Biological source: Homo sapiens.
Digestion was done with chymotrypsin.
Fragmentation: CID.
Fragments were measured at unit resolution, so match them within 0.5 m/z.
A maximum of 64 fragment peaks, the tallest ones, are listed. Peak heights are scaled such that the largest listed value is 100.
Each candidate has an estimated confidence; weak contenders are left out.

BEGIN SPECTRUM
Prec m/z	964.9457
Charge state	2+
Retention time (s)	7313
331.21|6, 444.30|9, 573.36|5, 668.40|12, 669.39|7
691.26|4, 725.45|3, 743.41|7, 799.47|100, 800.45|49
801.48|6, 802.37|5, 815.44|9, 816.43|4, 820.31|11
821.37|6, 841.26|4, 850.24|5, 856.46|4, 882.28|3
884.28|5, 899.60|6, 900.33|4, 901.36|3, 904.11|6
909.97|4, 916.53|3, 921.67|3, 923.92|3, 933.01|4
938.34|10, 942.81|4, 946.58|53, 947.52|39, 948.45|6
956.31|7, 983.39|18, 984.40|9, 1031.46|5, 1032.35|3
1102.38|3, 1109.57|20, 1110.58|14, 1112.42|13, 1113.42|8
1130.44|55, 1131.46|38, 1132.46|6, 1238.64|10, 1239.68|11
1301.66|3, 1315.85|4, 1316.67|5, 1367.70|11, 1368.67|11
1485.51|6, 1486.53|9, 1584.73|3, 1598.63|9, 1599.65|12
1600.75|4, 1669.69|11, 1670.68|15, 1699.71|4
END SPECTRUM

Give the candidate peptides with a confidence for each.
MVDSEEEYFPEEIAKL
Assignment confidence: near certain, 99%

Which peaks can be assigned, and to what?
331.21 [y3]; 444.30 [y4]; 573.36 [y5]; 691.26 [b6]; 799.47 [y7]; 800.45 [y7 13C]; 820.31 [b7]; 821.37 [b7 13C]; 946.58 [y8]; 947.52 [y8 13C]; 983.39 [b8]; 984.40 [b8 13C]; 1102.38 [a9]; 1109.57 [y9]; 1110.58 [y9 13C]; 1112.42 [b9-H2O]; 1113.42 [b9-H2O 13C]; 1130.44 [b9]; 1131.46 [b9 13C]; 1238.64 [y10]; 1367.70 [y11]; 1368.67 [y11 13C]; 1485.51 [b12]; 1598.63 [b13]; 1669.69 [b14]